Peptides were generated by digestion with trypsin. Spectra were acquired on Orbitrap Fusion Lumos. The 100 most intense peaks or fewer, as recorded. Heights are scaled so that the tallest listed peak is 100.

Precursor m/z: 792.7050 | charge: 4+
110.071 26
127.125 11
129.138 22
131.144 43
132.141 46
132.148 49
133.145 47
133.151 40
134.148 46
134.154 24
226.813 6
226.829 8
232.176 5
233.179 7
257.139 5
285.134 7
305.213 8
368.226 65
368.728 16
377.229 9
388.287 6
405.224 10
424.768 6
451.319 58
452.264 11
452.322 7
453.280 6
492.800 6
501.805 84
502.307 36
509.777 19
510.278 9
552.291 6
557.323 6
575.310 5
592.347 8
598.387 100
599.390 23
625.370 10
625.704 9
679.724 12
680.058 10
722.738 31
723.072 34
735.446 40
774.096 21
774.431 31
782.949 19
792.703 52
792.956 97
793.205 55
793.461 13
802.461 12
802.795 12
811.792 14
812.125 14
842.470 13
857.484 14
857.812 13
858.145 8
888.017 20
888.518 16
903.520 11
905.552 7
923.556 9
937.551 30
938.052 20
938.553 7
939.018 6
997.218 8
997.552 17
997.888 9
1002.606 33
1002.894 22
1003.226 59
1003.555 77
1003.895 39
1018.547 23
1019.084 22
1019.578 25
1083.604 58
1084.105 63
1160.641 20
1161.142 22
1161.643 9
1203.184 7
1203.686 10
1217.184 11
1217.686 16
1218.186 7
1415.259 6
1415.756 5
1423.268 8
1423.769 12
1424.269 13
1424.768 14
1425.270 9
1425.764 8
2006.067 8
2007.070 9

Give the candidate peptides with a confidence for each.
[TMTpro]-VLRDDDNK[TMTpro]PLVYEPGLHFK[TMTpro] [confident]

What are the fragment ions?
110.071 (imm. H), 127.125 (reporter ion), 129.138 (reporter ion), 131.144 (reporter ion), 132.141 (reporter ion), 132.148 (reporter ion), 133.145 (reporter ion), 133.151 (reporter ion), 134.148 (reporter ion), 134.154 (reporter ion), 257.139 (internal HF-28), 285.134 (internal HF), 305.213 (cleaved tag), 368.226 (y3^2+), 368.728 (y3^2+ 13C), 405.224 (internal PGLH), 424.768 (y4^2+), 451.319 (y1), 452.264 (b5^2+), 452.322 (y1 13C), 453.280 (y5^2+), 501.805 (y6^2+), 502.307 (y6^2+ 13C), 509.777 (b6^2+), 510.278 (b6^2+ 13C), 552.291 (internal PGLHF), 557.323 (y7-18^2+), 592.347 (b10^3+), 598.387 (y2), 599.390 (y2 13C), 625.370 (b11^3+), 625.704 (b11^3+ 13C), 679.724 (b12^3+), 680.058 (b12^3+ 13C), 722.738 (b13^3+), 723.072 (b13^3+ 13C), 735.446 (y3), 774.096 (b15^3+), 774.431 (b15^3+ 13C), 782.949 (b8^2+), 792.703 (prec^4+), 792.956 (prec^4+ 13C), 793.205 (prec^4+ 13C2), 793.461 (prec^4+ 13C3), 802.461 (y11^2+), 811.792 (b16^3+), 812.125 (b16^3+ 13C), 857.484 (b17^3+), 857.812 (b17^3+ 13C), 858.145 (b17^3+ 13C2), 888.017 (b10^2+), 888.518 (b10^2+ 13C), 903.520 (b5), 905.552 (y5), 937.551 (b11^2+), 938.052 (b11^2+ 13C), 938.553 (b11^2+ 13C2), 1002.606 (y6), 1018.547 (b6), 1019.084 (b12^2+), 1019.578 (b12^2+ 13C), 1083.604 (b13^2+), 1084.105 (b13^2+ 13C), 1160.641 (b15^2+), 1161.142 (b15^2+ 13C), 1161.643 (b15^2+ 13C2), 1217.184 (b16^2+), 1217.686 (b16^2+ 13C), 1218.186 (b16^2+ 13C2)

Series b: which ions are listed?
b5, b6, b8, b10, b11, b12, b13, b15, b16 and b17.